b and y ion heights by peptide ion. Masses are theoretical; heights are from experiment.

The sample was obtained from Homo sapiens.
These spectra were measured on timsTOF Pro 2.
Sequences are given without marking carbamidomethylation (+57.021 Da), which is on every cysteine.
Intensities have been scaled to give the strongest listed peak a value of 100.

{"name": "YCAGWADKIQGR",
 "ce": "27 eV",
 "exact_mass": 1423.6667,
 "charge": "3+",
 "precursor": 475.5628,
 "mz_values": [324.101, 358.706, 360.199, 473.283, 487.264, 551.294, 601.378, 631.309, 716.405, 787.442, 1030.543],
 "intensity_values": [59, 33, 37, 41, 67, 51, 74, 100, 63, 26, 12],
 "label": ["b2", "y6²⁺", "y3", "y4", "y8²⁺", "y10²⁺", "y5", "y11²⁺", "y6", "y7", "y9"]}

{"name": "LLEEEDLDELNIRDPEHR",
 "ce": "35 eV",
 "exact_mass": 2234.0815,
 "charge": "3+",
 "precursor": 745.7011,
 "mz_values": [227.175, 269.640, 312.178, 356.218, 485.261, 518.768, 538.273, 575.310, 639.831, 653.300, 697.345, 753.887, 875.921, 940.443, 957.441, 1004.964, 1061.506],
 "intensity_values": [15, 27, 17, 6, 14, 68, 27, 24, 100, 40, 34, 75, 55, 17, 7, 52, 22],
 "label": ["b2", "y4²⁺", "y2", "b3", "b4", "y8²⁺", "y4", "y9²⁺", "y10²⁺", "y5", "y11²⁺", "y12²⁺", "y14²⁺", "y15²⁺", "b8", "y16²⁺", "y17²⁺"]}

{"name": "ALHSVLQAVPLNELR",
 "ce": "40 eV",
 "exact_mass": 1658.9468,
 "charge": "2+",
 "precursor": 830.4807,
 "mz_values": [288.203, 322.187, 409.219, 417.246, 508.288, 531.289, 621.372, 644.373, 741.425, 749.430, 820.468, 840.494, 911.531, 919.536, 1039.589, 1129.673, 1152.674, 1243.716, 1251.742, 1338.774],
 "intensity_values": [19, 52, 87, 6, 44, 20, 43, 25, 100, 6, 43, 38, 34, 49, 44, 5, 62, 5, 15, 35],
 "label": ["y2", "b3", "b4", "y3", "b5", "y4", "b6", "y5", "y6", "b7", "b8", "y7", "y8", "b9", "y9", "b11", "y10", "b12", "y11", "y12"]}

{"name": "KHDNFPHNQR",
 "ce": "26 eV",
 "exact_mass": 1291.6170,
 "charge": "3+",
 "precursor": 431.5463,
 "mz_values": [277.643, 303.178, 326.170, 417.220, 495.231, 514.239, 554.279, 642.299, 651.332, 739.352, 798.401, 912.443],
 "intensity_values": [42, 50, 23, 100, 62, 21, 57, 10, 22, 53, 33, 48],
 "label": ["y4²⁺", "y2", "y5²⁺", "y3", "b4", "y8²⁺", "y4", "b5", "y5", "b6", "y6", "y7"]}

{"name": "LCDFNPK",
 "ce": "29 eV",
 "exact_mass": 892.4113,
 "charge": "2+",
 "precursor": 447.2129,
 "mz_values": [244.166, 358.208, 389.149, 505.277, 620.304, 780.334],
 "intensity_values": [72, 100, 15, 45, 37, 62],
 "label": ["y2", "y3", "b3", "y4", "y5", "y6"]}

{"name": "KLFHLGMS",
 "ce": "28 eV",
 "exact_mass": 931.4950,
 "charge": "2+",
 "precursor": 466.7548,
 "mz_values": [242.186, 294.112, 389.255, 407.196, 526.314, 544.255, 639.398, 691.323, 696.419, 804.407, 827.460],
 "intensity_values": [59, 19, 19, 36, 86, 100, 42, 8, 24, 44, 8],
 "label": ["b2", "y3", "b3", "y4", "b4", "y5", "b5", "y6", "b6", "y7", "b7"]}

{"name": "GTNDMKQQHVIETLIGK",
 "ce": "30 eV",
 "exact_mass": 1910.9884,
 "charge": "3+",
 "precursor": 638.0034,
 "mz_values": [317.218, 388.146, 430.302, 436.776, 452.203, 505.306, 519.187, 520.733, 531.350, 570.267, 626.809, 633.364, 647.282, 660.393, 691.330, 697.412, 762.932, 773.477, 775.340, 872.545, 877.467, 883.449, 903.399, 1139.526],
 "intensity_values": [55, 50, 24, 52, 43, 41, 34, 68, 51, 37, 55, 29, 19, 50, 67, 27, 100, 37, 47, 51, 22, 29, 24, 42],
 "label": ["y3", "b4", "y4", "y8²⁺", "b8²⁺", "y9²⁺", "b5", "b9²⁺", "y5", "b10²⁺", "b11²⁺", "y11²⁺", "b6", "y6", "b12²⁺", "y12²⁺", "y13²⁺", "y7", "b7", "y8", "y15²⁺", "b16²⁺", "b8", "b10"]}

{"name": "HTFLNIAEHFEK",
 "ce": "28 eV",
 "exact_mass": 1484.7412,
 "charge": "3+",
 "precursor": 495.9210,
 "mz_values": [212.116, 239.114, 386.182, 423.224, 437.227, 499.266, 532.270, 560.283, 605.804, 613.309, 689.325, 726.393, 760.362, 873.446],
 "intensity_values": [76, 41, 34, 73, 100, 21, 56, 30, 39, 100, 43, 73, 64, 10],
 "label": ["y3²⁺", "b2", "b3", "y3", "y7²⁺", "b4", "b9²⁺", "y4", "b10²⁺", "b5", "y5", "b6", "y6", "y7"]}

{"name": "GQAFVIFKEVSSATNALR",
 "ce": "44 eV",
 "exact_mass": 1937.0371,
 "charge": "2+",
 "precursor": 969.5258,
 "mz_values": [257.124, 404.193, 473.283, 503.261, 574.331, 616.345, 645.368, 732.400, 763.414, 819.432, 918.500, 1020.551, 1047.543, 1119.620, 1175.638, 1206.652, 1322.706, 1364.721, 1435.790, 1534.859],
 "intensity_values": [66, 100, 53, 74, 82, 63, 37, 73, 39, 89, 47, 92, 81, 24, 42, 16, 16, 19, 21, 19],
 "label": ["b3", "b4", "y4", "b5", "y5", "b6", "y6", "y7", "b7", "y8", "y9", "b9", "y10", "b10", "y11", "b11", "y12", "b13", "y13", "y14"]}

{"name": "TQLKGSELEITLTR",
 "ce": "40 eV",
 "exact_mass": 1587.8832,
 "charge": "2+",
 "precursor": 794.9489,
 "mz_values": [230.114, 276.167, 343.198, 389.251, 471.293, 490.298, 528.314, 603.382, 615.346, 732.425, 744.389, 845.509, 857.473, 974.552, 986.515, 1061.584, 1118.605, 1246.700, 1359.784, 1414.779],
 "intensity_values": [54, 29, 100, 17, 42, 24, 51, 22, 7, 8, 8, 7, 16, 16, 7, 24, 66, 48, 24, 7],
 "label": ["b2", "y2", "b3", "y3", "b4", "y4", "b5", "y5", "b6", "y6", "b7", "y7", "b8", "y8", "b9", "y9", "y10", "y11", "y12", "b13"]}